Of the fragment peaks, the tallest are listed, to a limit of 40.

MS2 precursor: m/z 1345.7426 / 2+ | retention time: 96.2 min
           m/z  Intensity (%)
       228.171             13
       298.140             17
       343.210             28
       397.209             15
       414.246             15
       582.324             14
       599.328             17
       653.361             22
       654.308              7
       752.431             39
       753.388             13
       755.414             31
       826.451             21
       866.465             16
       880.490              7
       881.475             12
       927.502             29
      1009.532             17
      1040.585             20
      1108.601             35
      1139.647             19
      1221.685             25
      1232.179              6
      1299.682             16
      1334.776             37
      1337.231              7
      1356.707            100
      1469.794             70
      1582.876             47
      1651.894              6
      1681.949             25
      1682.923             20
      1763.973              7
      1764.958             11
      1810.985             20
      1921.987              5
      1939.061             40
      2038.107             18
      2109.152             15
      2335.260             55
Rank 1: AGVKPEAVQEVILGC[Carbamidomethyl]VLTAGVGQAPAR
Probability correct: 99%
Other contenders: none in contention
Modifications: carbamidomethylation on C15
Calculated mass: 2689.4585 Da
Precursor error: +4.5 ppm
Backbone bonds with an ion: 19 of 26
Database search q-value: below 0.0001
Protein: acetyl-CoA C-acetyltransferase (MXAN_3791, Q1D5V0)
Position in protein: 42-68
Stretches of unproven order: A1-V3, P5-E6, G20-V21, G22-Q23, P25-R27
Annotated peaks: 228.171 internal VK | 298.140 internal PEA | 343.210 y3+ | 397.209 internal PEAV | 414.246 y4+ | 582.324 b6+ | 599.328 y6+ | 653.361 b7+ | 654.308 internal PEAVQE | 752.431 b8+ | 755.414 y8+ | 826.451 y9+ | 880.490 b9+ | 927.502 y10+ | 1009.532 b10+ | 1040.585 y11+ | 1108.601 b11+ | 1139.647 y12+ | 1221.685 b12+ | 1232.179 y24++ | 1299.682 y13+ | 1334.776 b13+ | 1337.231 p-NH3++ | 1356.707 y14+ | 1469.794 y15+ | 1582.876 y16+ | 1681.949 y17+ | 1763.973 b17+ | 1810.985 y18+ | 1939.061 y19+ | 2038.107 y20+ | 2109.152 y21+ | 2335.260 y23+

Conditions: Sample organism: Myxococcus xanthus DK 1622. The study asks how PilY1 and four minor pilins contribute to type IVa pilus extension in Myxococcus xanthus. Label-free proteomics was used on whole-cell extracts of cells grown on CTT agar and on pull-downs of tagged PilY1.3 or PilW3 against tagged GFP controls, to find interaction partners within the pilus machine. The proteins were cleaved with trypsin. MS used: Q Exactive.